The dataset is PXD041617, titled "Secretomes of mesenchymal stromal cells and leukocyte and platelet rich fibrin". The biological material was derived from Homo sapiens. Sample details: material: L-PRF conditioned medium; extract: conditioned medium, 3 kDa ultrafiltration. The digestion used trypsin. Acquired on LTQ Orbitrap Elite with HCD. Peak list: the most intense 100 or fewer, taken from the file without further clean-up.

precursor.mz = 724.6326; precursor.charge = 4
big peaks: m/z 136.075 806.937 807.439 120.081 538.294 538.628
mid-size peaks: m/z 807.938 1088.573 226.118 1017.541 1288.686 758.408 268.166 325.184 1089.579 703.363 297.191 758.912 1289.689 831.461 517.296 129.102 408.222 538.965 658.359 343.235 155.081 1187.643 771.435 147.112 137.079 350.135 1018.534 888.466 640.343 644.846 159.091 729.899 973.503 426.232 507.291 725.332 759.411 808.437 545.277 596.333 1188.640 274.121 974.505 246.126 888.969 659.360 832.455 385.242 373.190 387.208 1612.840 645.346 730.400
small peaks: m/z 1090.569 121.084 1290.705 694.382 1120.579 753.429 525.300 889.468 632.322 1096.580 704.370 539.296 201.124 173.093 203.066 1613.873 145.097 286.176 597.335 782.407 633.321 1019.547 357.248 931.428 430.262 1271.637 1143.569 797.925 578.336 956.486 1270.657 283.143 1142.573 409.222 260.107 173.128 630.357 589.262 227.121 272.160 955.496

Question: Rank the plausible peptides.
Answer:
1. ATLVC[Carbamidomethyl]LISDFYPGAVTVAWKADSSPVK: high, 99%

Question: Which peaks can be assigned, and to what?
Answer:
* 120.081 = imm F
* 121.084 = imm F isotope
* 129.102 = y1-H2O
* 136.075 = imm Y
* 137.079 = imm Y isotope
* 145.097 = a2
* 147.112 = y1
* 155.081 = b2-H2O
* 159.091 = imm W
* 173.093 = b2
* 173.128 = internal IS-CO
* 201.124 = internal IS
* 203.066 = internal SD
* 226.118 = internal PGA
* 227.121 = internal PGA isotope
* 246.126 = internal C[Carbamidomethyl]L-CO
* 260.107 = internal VC[Carbamidomethyl]
* 268.166 = b3-H2O
* 272.160 = internal AVT
* 274.121 = internal C[Carbamidomethyl]L
* 286.176 = b3
* 325.184 = internal PGAV
* 343.235 = y3
* 350.135 = internal SDF
* 357.248 = a4
* 373.190 = internal LVC[Carbamidomethyl]
* 385.242 = b4
* 387.208 = internal C[Carbamidomethyl]LI
* 426.232 = internal PGAVT
* 430.262 = y4
* 517.296 = y5
* 525.300 = internal PGAVTV
* 538.294 = y16+++
* 538.628 = y16+++ isotope
* 538.965 = y16+++ 2nd isotope
* 539.296 = y16+++ 3rd isotope
* 545.277 = b5
* 632.322 = y6
* 633.321 = y6 isotope
* 640.343 = b6-H2O
* 644.846 = y12++
* 645.346 = y12++ isotope
* 658.359 = b6
* 659.360 = b6 isotope
* 694.382 = y13++
* 703.363 = y7
* 704.370 = y7 isotope
* 729.899 = y14++
* 730.400 = y14++ isotope
* 753.429 = b7-H2O
* 758.408 = y15++
* 758.912 = y15++ isotope
* 759.411 = y15++ 2nd isotope
* 771.435 = b7
* 797.925 = y16-H2O++
* 806.937 = y16++
* 807.439 = y16++ isotope
* 807.938 = y16++ 2nd isotope
* 808.437 = y16++ 3rd isotope
* 831.461 = y8
* 888.466 = y17++
* 888.969 = y17++ isotope
* 889.468 = y17++ 2nd isotope
* 955.496 = b9-H2O
* 973.503 = b9
* 974.505 = b9 isotope
* 1017.541 = y9
* 1088.573 = y10
* 1089.579 = y10 isotope
* 1120.579 = b10
* 1187.643 = y11
* 1188.640 = y11 isotope
* 1270.657 = y12-H2O
* 1288.686 = y12
* 1289.689 = y12 isotope
* 1612.840 = y16

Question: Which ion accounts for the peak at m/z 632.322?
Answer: Identity of m/z 632.322: y6 - the last 6 residues (DSSPVK), charge 1+.

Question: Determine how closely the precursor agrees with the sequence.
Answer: The calculated m/z equals 724.6295; accordingly, the error equals +4.3 ppm.

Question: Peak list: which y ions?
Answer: y1, y3, y4, y5, y6, y7, y8, y9, y10, y11, y12, y13, y14, y15, y16 and y17.